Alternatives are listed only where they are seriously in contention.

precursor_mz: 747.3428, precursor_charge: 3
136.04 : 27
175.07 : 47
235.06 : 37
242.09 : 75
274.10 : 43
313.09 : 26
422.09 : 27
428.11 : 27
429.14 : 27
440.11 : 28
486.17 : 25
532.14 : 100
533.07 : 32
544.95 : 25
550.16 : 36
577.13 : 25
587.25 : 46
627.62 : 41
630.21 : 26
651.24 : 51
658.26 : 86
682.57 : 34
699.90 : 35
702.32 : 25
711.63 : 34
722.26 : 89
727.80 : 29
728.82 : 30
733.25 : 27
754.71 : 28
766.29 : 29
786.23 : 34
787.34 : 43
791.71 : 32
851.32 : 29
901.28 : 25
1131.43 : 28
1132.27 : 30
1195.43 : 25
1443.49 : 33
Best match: IQLGSAYPSQDDNEATM[Oxidation]EVR
Probability: 90%
Mods: oxidation on M17
Precursor mass error: +0.1 ppm
Explained intensity: 43%
Backbone bonds with an ion: 9 of 19
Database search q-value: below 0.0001
Protein match: Cell shape-determining protein MreB (mreB, Q116R2)
Organism: Trichodesmium erythraeum
Fragment annotation: y4-18 (532.14) | y6 (722.26) | b2 (242.09) | y5 (651.24) | y1 (175.07) | y2 (274.10) | y4 (550.16) | b15-18^2 (786.23) | y4-18 13C (533.07) | y7 (851.32) | y13^2 (754.71) | immonium Y (136.04) | b7 (733.25) | y10 (1195.43)

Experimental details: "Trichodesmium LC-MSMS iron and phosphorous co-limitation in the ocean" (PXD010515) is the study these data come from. Taxon: Trichodesmium erythraeum IMS101. Experimental condition: strain: IMS101. Enzyme: trypsin. Instrument of acquisition: Orbitrap Fusion. Expect fragment mass errors of up to 0.5 m/z.